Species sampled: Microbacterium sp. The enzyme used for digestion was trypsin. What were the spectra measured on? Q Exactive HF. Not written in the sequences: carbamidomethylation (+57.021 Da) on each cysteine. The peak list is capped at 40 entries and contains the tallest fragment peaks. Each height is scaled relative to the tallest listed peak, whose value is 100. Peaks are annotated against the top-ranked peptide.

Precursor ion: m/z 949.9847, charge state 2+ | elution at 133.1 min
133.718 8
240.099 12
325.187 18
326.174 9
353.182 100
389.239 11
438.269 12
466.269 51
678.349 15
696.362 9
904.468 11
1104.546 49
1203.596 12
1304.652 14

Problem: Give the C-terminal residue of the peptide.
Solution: Residue: lysine (K).

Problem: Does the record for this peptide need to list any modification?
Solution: Yes, report cyclisation to pyroglutamate on the N-terminus.

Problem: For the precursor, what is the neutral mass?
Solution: 1897.955 Da, where the mass equals 2 times (m/z − 1.00728).

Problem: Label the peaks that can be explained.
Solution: y3 at 389.239, y8 at 904.468, y10 at 1104.546, y11 at 1203.596, y12 at 1304.652, b2 at 240.099, b3 at 353.182, b4 at 466.269, b6 at 696.362, b6-H2O at 678.349, a3 at 325.187

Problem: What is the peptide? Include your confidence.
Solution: [-17.0265]-QQLLETVAETDDALLEK [confident]

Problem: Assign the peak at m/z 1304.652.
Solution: m/z 1304.652: y12, the last 12 residues (TVAETDDALLEK), charge 1+.